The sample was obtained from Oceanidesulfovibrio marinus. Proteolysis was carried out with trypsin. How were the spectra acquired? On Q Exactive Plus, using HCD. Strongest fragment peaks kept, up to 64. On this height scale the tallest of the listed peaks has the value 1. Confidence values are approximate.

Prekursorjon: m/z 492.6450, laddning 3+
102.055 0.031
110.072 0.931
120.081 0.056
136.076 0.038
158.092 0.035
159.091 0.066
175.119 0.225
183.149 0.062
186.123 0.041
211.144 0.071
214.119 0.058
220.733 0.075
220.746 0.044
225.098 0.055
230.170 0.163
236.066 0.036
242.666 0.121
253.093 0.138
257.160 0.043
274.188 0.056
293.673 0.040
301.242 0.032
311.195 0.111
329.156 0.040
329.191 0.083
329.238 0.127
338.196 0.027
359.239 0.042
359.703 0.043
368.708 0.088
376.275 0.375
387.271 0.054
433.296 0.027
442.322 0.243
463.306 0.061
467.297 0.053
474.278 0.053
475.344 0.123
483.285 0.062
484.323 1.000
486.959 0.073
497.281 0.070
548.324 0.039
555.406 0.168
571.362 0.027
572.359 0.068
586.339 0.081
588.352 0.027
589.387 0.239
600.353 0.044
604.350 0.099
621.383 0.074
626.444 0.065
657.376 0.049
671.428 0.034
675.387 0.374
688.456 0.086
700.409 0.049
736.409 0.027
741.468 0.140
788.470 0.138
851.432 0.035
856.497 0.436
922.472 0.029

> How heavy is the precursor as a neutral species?
Computed: 1474.913 Da. Method: (m/z − 1.00728) × 3.

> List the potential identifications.
[+229.1629]-TTATAIVNVK[+229.1629]
Certainty: 0.99

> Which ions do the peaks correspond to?
tag ion: 230.170
y1: 376.275
y2: 475.344
y3-NH3: 572.359
b4-H2O: 586.339
y3: 589.387
b4: 604.350
b5-H2O: 657.376
y4-NH3: 671.428
b5: 675.387
y4: 688.456
b6: 788.470